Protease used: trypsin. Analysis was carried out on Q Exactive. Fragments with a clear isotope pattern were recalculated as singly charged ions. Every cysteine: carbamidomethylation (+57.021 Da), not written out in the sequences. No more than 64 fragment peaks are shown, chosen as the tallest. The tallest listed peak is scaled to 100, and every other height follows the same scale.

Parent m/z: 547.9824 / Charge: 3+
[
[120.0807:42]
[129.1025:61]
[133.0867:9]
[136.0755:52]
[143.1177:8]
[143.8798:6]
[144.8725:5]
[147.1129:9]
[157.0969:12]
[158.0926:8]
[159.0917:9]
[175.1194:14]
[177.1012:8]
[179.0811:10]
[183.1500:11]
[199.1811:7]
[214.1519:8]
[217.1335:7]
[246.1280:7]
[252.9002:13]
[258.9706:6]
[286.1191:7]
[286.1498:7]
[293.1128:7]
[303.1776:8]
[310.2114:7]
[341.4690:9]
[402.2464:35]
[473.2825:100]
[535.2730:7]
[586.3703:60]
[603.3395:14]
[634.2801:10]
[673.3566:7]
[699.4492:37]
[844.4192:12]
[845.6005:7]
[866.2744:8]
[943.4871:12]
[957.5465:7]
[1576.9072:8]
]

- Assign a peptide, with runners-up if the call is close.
  YEGQGVPIVIIAVAGR
ID confidence: 99%
Could also be: n/a

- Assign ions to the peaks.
  175.1194 is y1; 303.1776 is y3; 402.2464 is y4; 473.2825 is y5; 586.3703 is y6; 699.4492 is y7; 293.1128 is b2; 634.2801 is b6; 844.4192 is b8; 943.4871 is b9; 158.0926 is y1-NH3; 286.1498 is y3-NH3; 129.1025 is internal-GV-CO; 157.0969 is internal-GV; 310.2114 is internal-VPI; 136.0755 is immonium Y